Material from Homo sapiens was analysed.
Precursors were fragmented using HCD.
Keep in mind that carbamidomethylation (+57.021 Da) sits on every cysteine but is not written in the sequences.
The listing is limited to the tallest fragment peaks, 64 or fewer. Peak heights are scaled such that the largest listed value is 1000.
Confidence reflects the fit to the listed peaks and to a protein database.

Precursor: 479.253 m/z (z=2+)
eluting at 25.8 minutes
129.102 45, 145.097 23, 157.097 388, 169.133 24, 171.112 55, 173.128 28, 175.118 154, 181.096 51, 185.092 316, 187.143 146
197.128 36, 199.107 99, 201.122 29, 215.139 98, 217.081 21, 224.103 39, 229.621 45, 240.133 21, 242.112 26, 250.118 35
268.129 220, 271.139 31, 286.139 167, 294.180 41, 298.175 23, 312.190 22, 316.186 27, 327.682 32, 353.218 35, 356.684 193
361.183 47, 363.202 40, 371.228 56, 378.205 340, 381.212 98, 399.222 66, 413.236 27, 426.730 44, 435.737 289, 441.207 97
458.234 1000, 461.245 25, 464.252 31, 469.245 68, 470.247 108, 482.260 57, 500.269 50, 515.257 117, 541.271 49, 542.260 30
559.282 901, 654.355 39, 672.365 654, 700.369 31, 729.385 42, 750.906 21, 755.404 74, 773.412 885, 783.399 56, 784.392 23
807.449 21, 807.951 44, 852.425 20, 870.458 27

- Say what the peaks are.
  175.118 y1 | 361.183 y3 | 458.234 y4 | 229.621 y4(2+) | 559.282 y5 | 672.365 y6 | 773.412 y7 | 870.458 y8 | 435.737 y8(2+) | 185.092 b2 | 286.139 b3 | 399.222 b4 | 500.269 b5 | 441.207 y4-NH3 | 541.271 y5-H2O | 542.260 y5-NH3 | 271.139 y5-H2O(2+) | 327.682 y6-H2O(2+) | 755.404 y7-H2O | 378.205 y7-H2O(2+) | 426.730 y8-H2O(2+) | 268.129 b3-H2O | 381.212 b4-H2O | 482.260 b5-H2O | 157.097 a2 | 371.228 a4 | 470.247 precursor-H2O(2+) | 171.112 int. PT-CO | 181.096 int. PT-H2O | 187.143 int. TL-CO | 197.128 int. TL-H2O | 199.107 int. PT | 215.139 int. TL | 294.180 int. PTL-H2O | 298.175 int. TLT-H2O | 312.190 int. PTL | 316.186 int. TLT | 413.236 int. PTLT

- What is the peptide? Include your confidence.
  SPTLTPGER - 0.99

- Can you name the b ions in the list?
  b2, b3, b4 and b5.

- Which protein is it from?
  Transcription cofactor vestigial-like protein 4 (VGLL4, Q14135), residues 149 to 157.

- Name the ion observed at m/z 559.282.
  That peak, m/z 559.282, is y5: the last 5 residues (TPGER), charge 1+.